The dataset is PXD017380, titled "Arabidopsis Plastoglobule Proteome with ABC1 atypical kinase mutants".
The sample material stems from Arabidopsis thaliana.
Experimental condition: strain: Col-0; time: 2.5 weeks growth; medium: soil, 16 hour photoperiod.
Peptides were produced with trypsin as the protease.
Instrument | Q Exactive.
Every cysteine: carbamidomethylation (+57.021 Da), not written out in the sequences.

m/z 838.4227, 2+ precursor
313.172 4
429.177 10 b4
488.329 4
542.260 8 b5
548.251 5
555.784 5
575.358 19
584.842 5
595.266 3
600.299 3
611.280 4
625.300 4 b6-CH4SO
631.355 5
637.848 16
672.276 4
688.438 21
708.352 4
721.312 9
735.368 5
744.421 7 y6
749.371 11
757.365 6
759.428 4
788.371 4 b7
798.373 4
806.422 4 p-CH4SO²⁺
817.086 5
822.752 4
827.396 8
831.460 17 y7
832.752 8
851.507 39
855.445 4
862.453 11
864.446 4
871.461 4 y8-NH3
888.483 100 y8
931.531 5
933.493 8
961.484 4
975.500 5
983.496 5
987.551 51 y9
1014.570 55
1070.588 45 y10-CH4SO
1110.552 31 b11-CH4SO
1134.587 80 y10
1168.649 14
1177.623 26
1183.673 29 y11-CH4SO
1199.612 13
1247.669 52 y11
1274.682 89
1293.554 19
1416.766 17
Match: GDQQIM[+15.9949]VGSLEDVLR - probable, 90%
Modified residues: oxidation on M6
Chemical formula: C69H118N20O26S
Theoretical neutral mass: 1674.8247 Da
Mass error: +3.7 ppm
Share of listed intensity explained: 48%
Cleavages seen: 6 of 14
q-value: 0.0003
Protein: Protein TIC 22, chloroplastic (TIC22, Q9SZB2)
Location: 221-235
Precursor neutral mass: 1674.831 Da
Residues whose order the peaks leave open: G1-Q4, L10-R15